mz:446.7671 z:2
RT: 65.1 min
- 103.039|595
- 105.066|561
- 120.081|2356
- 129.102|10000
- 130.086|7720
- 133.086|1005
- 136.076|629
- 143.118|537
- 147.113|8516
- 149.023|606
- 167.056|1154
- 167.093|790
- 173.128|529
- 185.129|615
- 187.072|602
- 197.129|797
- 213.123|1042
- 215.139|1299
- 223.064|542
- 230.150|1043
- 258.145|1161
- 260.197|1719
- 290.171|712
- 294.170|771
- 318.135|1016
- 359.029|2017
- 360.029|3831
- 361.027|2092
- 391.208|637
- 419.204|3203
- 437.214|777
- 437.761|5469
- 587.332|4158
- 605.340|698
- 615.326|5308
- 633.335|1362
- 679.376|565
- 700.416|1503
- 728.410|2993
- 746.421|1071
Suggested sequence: (+57.02)-ELHPVLK
ID confidence: 0.40
Runners-up: ELH(+57.02)PVLK (0.35); E(+57.02)LHPVLK (0.10)
The fragments leave the site open.
Source protein: Filaggrin-2 (FLG2, Q5D862)
Position in protein: 40-46
Protein's organism: Homo sapiens
Peak annotations, assuming the first:
- 103.039|595 "n/a"
- 105.066|561 "n/a"
- 120.081|2356 "n/a"
- 129.102|10000 "y1-H2O"
- 130.086|7720 "y1-NH3"
- 133.086|1005 "n/a"
- 136.076|629 "n/a"
- 143.118|537 "n/a"
- 147.113|8516 "y1"
- 149.023|606 "n/a"
- 167.056|1154 "n/a"
- 167.093|790 "n/a"
- 173.128|529 "n/a"
- 185.129|615 "n/a"
- 187.072|602 "b1"
- 197.129|797 "internal PV"
- 213.123|1042 "n/a"
- 215.139|1299 "n/a"
- 223.064|542 "n/a"
- 230.150|1043 "n/a"
- 258.145|1161 "n/a"
- 260.197|1719 "y2"
- 290.171|712 "n/a"
- 294.170|771 "n/a"
- 318.135|1016 "n/a"
- 359.029|2017 "n/a"
- 360.029|3831 "n/a"
- 361.027|2092 "n/a"
- 391.208|637 "n/a"
- 419.204|3203 "b3-H2O"
- 437.214|777 "b3"
- 437.761|5469 "precursor-H2O++"
- 587.332|4158 "n/a"
- 605.340|698 "a5"
- 615.326|5308 "b5-H2O"
- 633.335|1362 "b5"
- 679.376|565 "n/a"
- 700.416|1503 "n/a"
- 728.410|2993 "b6-H2O"
- 746.421|1071 "b6"

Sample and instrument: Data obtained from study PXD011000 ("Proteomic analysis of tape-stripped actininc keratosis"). The biological material was derived from Homo sapiens. The sample: material: skin stratum corneum (tape strip); clinical group: normal skin. The protease here was trypsin. Recorded with HCD fragmentation (instrument: Q Exactive).